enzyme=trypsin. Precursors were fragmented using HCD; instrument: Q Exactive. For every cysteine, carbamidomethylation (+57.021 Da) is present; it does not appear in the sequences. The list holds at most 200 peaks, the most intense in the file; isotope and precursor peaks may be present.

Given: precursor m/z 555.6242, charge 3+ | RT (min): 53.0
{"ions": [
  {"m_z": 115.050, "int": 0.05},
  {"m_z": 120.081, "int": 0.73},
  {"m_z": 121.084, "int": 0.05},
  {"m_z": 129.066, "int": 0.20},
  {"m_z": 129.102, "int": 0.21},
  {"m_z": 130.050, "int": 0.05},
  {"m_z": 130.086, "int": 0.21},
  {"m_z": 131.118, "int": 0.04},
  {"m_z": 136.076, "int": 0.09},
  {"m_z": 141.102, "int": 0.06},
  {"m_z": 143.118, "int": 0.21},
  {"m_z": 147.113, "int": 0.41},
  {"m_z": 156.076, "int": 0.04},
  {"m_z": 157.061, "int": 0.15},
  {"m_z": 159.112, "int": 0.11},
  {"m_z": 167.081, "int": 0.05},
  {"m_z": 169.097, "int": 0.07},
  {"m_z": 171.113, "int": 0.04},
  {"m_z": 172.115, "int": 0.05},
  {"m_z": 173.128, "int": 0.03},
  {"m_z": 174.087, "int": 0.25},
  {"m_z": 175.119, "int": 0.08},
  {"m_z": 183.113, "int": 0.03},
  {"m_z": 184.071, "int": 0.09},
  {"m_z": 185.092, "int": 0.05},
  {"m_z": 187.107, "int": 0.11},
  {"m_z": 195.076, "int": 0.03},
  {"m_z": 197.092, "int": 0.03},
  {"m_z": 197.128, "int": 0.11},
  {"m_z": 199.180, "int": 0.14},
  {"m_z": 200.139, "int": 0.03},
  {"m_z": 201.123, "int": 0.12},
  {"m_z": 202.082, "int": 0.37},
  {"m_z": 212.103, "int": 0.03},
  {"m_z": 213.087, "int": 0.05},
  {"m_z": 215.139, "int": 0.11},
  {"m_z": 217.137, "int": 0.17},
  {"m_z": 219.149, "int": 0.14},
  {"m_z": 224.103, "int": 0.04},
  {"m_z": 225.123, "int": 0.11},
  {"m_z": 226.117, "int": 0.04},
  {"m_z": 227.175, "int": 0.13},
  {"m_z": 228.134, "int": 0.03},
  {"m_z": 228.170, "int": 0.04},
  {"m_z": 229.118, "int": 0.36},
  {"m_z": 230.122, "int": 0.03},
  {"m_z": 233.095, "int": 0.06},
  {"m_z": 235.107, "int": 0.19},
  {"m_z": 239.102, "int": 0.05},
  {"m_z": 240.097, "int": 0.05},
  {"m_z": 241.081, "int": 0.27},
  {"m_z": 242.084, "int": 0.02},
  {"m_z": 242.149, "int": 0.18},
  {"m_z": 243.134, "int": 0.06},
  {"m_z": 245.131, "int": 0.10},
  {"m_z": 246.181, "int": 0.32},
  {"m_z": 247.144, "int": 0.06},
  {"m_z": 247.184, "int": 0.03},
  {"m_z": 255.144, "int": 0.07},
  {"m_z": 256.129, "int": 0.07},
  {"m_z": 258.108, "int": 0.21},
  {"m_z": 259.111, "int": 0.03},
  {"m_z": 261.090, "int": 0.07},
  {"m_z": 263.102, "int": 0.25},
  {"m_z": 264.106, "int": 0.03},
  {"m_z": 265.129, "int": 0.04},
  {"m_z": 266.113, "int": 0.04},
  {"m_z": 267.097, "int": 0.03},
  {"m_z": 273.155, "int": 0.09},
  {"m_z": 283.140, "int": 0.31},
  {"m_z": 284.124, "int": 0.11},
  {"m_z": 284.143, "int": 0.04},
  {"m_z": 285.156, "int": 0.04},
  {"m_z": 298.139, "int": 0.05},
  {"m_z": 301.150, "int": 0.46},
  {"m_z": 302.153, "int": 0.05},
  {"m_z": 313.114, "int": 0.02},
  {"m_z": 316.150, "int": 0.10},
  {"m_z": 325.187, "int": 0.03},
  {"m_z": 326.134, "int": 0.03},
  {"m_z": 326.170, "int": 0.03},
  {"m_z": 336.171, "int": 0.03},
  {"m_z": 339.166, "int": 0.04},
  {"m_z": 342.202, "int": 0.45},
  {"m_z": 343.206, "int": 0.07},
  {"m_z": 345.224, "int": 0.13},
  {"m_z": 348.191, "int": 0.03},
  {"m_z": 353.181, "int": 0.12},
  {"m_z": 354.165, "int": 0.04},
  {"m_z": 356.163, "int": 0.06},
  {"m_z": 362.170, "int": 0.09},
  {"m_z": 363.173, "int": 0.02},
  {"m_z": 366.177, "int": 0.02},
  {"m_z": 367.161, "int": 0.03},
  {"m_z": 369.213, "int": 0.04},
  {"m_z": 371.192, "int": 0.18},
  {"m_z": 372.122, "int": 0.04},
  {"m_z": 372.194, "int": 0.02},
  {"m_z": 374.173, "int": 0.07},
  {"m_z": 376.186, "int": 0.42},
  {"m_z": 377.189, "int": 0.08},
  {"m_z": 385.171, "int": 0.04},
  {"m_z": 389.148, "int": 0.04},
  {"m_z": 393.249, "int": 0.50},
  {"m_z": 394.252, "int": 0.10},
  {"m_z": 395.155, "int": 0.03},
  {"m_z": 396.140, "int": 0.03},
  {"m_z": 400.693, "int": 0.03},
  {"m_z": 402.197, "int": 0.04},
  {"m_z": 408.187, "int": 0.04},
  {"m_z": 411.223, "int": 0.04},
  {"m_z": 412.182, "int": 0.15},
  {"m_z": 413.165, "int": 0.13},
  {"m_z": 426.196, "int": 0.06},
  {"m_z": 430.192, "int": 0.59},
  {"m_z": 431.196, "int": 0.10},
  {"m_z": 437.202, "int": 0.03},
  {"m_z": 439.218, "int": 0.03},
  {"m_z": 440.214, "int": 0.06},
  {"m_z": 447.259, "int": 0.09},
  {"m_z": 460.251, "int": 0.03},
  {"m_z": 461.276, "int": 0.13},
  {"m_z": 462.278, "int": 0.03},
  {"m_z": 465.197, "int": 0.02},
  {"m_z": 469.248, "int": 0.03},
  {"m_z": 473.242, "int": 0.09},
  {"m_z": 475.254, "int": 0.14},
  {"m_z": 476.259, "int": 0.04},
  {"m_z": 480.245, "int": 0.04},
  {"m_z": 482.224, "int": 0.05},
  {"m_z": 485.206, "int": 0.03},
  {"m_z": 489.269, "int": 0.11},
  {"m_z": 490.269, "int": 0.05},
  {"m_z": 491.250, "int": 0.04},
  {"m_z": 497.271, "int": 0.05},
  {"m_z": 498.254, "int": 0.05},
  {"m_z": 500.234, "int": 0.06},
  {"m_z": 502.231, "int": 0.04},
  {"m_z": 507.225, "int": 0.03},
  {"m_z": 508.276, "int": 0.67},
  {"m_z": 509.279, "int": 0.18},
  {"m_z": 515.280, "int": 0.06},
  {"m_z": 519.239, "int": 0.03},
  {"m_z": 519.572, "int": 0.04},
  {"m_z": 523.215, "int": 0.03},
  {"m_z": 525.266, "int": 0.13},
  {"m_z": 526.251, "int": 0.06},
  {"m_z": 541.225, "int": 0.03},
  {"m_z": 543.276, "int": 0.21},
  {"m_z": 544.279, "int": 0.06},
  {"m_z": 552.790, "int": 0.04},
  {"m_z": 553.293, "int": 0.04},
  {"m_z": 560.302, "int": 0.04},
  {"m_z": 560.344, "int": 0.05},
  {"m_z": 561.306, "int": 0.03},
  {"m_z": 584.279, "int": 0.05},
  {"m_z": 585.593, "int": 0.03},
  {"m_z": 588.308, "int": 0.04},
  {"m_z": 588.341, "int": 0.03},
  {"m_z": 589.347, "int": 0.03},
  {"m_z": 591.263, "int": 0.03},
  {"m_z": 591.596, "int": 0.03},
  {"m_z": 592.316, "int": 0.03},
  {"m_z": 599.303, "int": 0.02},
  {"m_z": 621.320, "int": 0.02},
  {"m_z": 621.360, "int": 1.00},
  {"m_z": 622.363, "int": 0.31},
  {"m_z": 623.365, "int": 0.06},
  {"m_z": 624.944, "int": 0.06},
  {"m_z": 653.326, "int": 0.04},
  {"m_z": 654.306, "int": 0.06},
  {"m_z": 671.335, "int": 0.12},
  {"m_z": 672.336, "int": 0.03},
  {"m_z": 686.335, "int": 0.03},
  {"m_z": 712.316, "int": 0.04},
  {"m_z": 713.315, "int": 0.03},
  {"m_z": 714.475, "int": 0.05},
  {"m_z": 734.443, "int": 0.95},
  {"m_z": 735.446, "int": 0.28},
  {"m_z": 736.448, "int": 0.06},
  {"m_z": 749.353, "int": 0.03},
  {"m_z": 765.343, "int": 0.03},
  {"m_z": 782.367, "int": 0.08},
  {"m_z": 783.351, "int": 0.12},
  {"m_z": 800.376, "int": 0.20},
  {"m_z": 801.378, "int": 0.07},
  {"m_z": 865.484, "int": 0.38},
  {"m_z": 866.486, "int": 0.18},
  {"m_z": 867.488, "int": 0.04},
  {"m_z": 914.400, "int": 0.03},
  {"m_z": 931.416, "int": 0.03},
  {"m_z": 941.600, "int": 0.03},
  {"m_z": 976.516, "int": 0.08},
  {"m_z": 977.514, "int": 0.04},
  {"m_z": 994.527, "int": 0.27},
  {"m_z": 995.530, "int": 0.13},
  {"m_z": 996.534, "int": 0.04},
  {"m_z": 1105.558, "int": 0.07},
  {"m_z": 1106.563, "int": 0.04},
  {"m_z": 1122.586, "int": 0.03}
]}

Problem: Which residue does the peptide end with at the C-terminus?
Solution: K (lysine).

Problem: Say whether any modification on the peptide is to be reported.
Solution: No, none to report.

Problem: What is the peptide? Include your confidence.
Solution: NSVELQEMLLDFVK
Estimated confidence: 99%
Not ruled out: none

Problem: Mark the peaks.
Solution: 120.081 is Imm-F; 121.084 is Imm-F isotope; 129.102 is y_1-H2O+; 130.086 is y_1-NH3+; 147.113 is y_1+; 159.112 is int(SV-CO); 169.097 is int(SV-H2O); 174.087 is a_2+; 184.071 is b_2-H2O+; 187.107 is int(SV); 197.128 is y_3++; 199.180 is int(LL-CO); 201.123 is int(VE-CO); 202.082 is b_2+; 215.139 is int(EL-CO); 217.137 is int(ML-CO); 219.149 is int(FV-CO); 225.123 is int(EL-H2O); 227.175 is int(LL); 228.170 is y_2-H2O+; 229.118 is int(VE); 230.122 is int(VE) isotope; 233.095 is int(EM-CO); 235.107 is int(DF-CO); 240.097 is int(QE-H2O); 242.149 is int(LQ); 243.134 is int(EL); 245.131 is int(ML); 246.181 is y_2+; 247.144 is int(FV); 247.184 is y_2+ isotope; 258.108 is int(QE); 259.111 is int(QE) isotope; 261.090 is int(EM); 263.102 is int(DF); 264.106 is int(DF) isotope; 273.155 is a_3+; 283.140 is b_3-H2O+; 284.124 is b_3-NH3+; 284.143 is b_3-H2O+ isotope; 298.139 is int(SVE-H2O); 301.150 is b_3+; 302.153 is b_3+ isotope; 316.150 is int(SVE); 342.202 is int(VEL); 343.206 is int(VEL) isotope; 353.181 is int(ELQ-H2O); 356.163 is int(EML-H2O); 362.170 is int(DFV); 363.173 is int(DFV) isotope; 371.192 is int(ELQ); 372.194 is int(ELQ) isotope; 374.173 is int(EML); 376.186 is int(LDF); 377.189 is int(LDF) isotope; 389.148 is int(QEM); 393.249 is y_3+; 394.252 is y_3+ isotope; 402.197 is a_4+; 412.182 is b_4-H2O+; 413.165 is b_4-NH3+; 430.192 is b_4+; 431.196 is b_4+ isotope; 473.242 is int(MLLD); 475.254 is int(LDFV); 476.259 is int(LDFV) isotope; 489.269 is int(LLDF); 490.269 is y_4-H2O+; 491.250 is y_4-NH3+; 500.234 is int(ELQE); 502.231 is int(LQEM); 508.276 is y_4+; 509.279 is y_4+ isotope; 515.280 is a_5+; 525.266 is b_5-H2O+; 526.251 is b_5-NH3+; 543.276 is b_5+; 544.279 is b_5+ isotope; 552.790 is y_9-H2O++; 553.293 is y_9-H2O++ isotope; 621.360 is y_5+; 622.363 is y_5+ isotope; 623.365 is y_5+ 2nd isotope; 653.326 is b_6-H2O+; 654.306 is b_6-NH3+; 671.335 is b_6+; 672.336 is b_6+ isotope; 734.443 is y_6+; 735.446 is y_6+ isotope; 736.448 is y_6+ 2nd isotope; 782.367 is b_7-H2O+; 783.351 is b_7-NH3+; 800.376 is b_7+; 801.378 is b_7+ isotope; 865.484 is y_7+; 866.486 is y_7+ isotope; 867.488 is y_7+ 2nd isotope; 931.416 is b_8+; 976.516 is y_8-H2O+; 977.514 is y_8-H2O+ isotope; 994.527 is y_8+; 995.530 is y_8+ isotope; 996.534 is y_8+ 2nd isotope; 1105.558 is y_9-NH3+; 1106.563 is y_9-NH3+ isotope; 1122.586 is y_9+

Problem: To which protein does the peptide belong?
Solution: Copper amine oxidase-like domain-containing protein (Cthe_1912, A3DGQ2, Acetivibrio thermocellus), residues 178 to 191.

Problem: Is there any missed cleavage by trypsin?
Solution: No missed cleavages.

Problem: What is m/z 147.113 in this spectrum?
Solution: It is y_1+ at m/z 147.113: the last residue (K), charge 1+.